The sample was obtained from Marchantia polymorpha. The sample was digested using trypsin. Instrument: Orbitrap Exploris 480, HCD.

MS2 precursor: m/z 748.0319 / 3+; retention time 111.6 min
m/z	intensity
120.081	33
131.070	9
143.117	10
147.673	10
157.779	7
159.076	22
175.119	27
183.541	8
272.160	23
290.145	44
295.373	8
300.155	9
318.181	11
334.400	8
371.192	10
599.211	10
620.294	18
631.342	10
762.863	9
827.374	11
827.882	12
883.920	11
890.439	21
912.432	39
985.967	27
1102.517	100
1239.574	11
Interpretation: TGIFGIEAVDHPDGMALIDDR
Posterior probability: 0.99
Chemical formula: C97H152N26O33S
Error: +0.1 ppm
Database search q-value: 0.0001
Measured neutral mass: 2241.074 Da
Residues the ladder does not order: T1-G2, A8-D10, P12-D13, G14-A16, L17-D19
Ions assigned:
m/z 175.119: y1
m/z 290.145: y2
m/z 631.342: y5
m/z 890.439: y8
m/z 1102.517: y10
m/z 1239.574: y11
m/z 620.294: y11++
m/z 762.863: y14++
m/z 827.374: y15++
m/z 883.920: y16++
m/z 912.432: y17++
m/z 985.967: y18++
m/z 159.076: b2
m/z 272.160: b3
m/z 300.155: int(GIE)
m/z 318.181: int(GIF)
m/z 371.192: int(GIEA)
m/z 120.081: F immonium
m/z 827.882: y15++ isotope